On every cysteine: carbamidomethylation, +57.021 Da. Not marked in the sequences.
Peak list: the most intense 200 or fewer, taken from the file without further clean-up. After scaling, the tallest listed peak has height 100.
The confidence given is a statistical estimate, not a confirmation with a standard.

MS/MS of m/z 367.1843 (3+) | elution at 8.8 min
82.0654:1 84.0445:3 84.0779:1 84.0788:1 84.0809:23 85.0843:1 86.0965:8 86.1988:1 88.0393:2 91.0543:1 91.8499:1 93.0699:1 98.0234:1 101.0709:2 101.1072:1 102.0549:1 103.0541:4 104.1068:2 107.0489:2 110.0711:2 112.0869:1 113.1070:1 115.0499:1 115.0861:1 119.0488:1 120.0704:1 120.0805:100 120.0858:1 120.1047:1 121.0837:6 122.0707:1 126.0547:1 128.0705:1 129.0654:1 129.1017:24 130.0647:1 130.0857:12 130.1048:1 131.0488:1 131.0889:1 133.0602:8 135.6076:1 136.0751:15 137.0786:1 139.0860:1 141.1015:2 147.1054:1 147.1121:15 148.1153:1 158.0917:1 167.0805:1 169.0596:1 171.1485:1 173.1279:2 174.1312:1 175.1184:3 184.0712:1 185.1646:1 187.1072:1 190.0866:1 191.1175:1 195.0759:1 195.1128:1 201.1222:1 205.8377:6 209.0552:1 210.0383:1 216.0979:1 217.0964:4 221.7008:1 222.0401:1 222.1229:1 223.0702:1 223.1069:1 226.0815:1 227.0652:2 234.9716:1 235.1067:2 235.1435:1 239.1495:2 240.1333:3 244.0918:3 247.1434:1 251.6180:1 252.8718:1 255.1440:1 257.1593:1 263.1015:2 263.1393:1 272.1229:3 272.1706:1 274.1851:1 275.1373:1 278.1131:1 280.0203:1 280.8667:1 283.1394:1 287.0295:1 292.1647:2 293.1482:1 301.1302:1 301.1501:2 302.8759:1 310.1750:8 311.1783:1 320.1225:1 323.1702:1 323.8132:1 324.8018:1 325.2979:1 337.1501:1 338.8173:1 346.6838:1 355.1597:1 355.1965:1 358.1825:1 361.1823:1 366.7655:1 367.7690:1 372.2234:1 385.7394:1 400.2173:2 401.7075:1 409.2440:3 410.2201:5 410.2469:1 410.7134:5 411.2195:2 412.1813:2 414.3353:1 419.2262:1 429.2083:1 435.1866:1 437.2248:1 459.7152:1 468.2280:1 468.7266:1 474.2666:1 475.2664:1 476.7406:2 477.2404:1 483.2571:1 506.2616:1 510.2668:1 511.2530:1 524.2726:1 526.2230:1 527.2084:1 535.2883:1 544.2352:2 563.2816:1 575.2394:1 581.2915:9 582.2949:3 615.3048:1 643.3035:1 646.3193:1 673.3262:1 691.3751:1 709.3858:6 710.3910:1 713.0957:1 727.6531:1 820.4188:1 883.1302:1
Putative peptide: FDQKGDVYK (confident)
Explained intensity: 72%
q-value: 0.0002
Protein: Lipoamide acyltransferase component of branched-chain alpha-keto acid dehydrogenase complex, mitochondrial (Dbt, P53395)
Residues: 432-440
Identified fragments:
m/z 84.0445: imm Q-NH3
m/z 84.0809: imm K-NH3
m/z 85.0843: imm K-NH3 13C
m/z 88.0393: imm D
m/z 101.0709: imm Q
m/z 101.1072: imm K
m/z 120.0805: imm F
m/z 121.0837: imm F 13C
m/z 129.1017: y1-H2O
m/z 130.0857: y1-NH3
m/z 130.1048: y1-H2O 13C
m/z 131.0889: y1-NH3 13C
m/z 136.0751: imm Y
m/z 137.0786: imm Y 13C
m/z 147.1121: y1
m/z 148.1153: y1 13C
m/z 216.0979: DQ-CO internal
m/z 235.1067: a2
m/z 235.1435: VY-CO internal
m/z 244.0918: DQ internal
m/z 251.6180: b4-NH3++
m/z 257.1593: QK internal
m/z 263.1015: b2
m/z 263.1393: VY internal
m/z 272.1229: GDV internal
m/z 292.1647: y2-H2O
m/z 293.1482: y2-NH3
m/z 301.1501: KGD internal
m/z 310.1750: y2
m/z 311.1783: y2 13C
m/z 337.1501: b6-H2O++
m/z 346.6838: y6-NH3++
m/z 355.1965: y6++
m/z 361.1823: p-H2O+++
m/z 400.2173: KGDV internal
m/z 409.2440: y3
m/z 410.2201: y7-H2O++
m/z 410.2469: y3 13C
m/z 410.7134: y7-NH3++
m/z 419.2262: y7++
m/z 429.2083: DQKG internal
m/z 435.1866: GDVY internal
m/z 468.2280: y8-NH3++
m/z 468.7266: y8-NH3++ 13C
m/z 476.7406: y8++
m/z 477.2404: y8++ 13C
m/z 506.2616: y4-H2O
m/z 524.2726: y4
m/z 563.2816: y5-H2O
m/z 581.2915: y5
m/z 582.2949: y5 13C
m/z 691.3751: y6-H2O
m/z 709.3858: y6
m/z 710.3910: y6 13C
m/z 820.4188: y7-NH3

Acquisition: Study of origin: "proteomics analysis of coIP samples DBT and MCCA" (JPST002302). This sample is of Mus musculus origin. Sample details: treatment: anti-DBT antibody pull-down. For digestion, trypsin was used. Mass spectrometer: Q Exactive. Fragmentation method: HCD.